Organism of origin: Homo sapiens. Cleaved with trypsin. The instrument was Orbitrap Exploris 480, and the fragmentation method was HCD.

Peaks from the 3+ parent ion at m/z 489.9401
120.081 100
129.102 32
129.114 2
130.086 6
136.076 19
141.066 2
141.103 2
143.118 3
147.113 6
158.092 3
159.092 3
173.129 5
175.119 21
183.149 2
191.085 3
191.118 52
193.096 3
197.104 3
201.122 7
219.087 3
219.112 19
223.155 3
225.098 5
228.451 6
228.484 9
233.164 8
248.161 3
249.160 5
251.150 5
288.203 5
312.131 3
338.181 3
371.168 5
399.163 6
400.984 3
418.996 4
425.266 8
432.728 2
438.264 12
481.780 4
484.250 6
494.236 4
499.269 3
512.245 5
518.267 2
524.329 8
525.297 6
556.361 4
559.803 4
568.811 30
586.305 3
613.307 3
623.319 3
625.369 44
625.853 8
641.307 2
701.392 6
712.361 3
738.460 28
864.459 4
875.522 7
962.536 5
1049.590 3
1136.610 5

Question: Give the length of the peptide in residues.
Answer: Length: 13 residues.

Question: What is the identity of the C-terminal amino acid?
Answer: Arginine, symbol R.

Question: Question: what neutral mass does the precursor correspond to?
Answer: Multiplying (m/z − 1.00728) by 3 gives a neutral mass of 1466.798 Da.

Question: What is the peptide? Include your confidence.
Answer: AFISSSHLTVHIR, 99%

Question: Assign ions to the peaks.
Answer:
m/z 120.081: imm(F)
m/z 129.114: imm(R)
m/z 158.092: y1-NH3
m/z 173.129: int. IS-CO
m/z 175.119: y1
m/z 191.118: a2
m/z 197.104: int. SH-CO
m/z 201.122: int. IS
m/z 219.112: b2
m/z 223.155: int. HL-CO
m/z 225.098: int. SH
m/z 251.150: int. HL
m/z 288.203: y2
m/z 312.131: int. SSH
m/z 338.181: int. SHL
m/z 399.163: int. SSSH
m/z 425.266: y3
m/z 438.264: y7++
m/z 481.780: y8++
m/z 524.329: y4
m/z 525.297: y9++
m/z 559.803: y10-H2O++
m/z 568.811: y10++
m/z 625.369: y5
m/z 738.460: y6
m/z 875.522: y7
m/z 1049.590: y9
m/z 1136.610: y10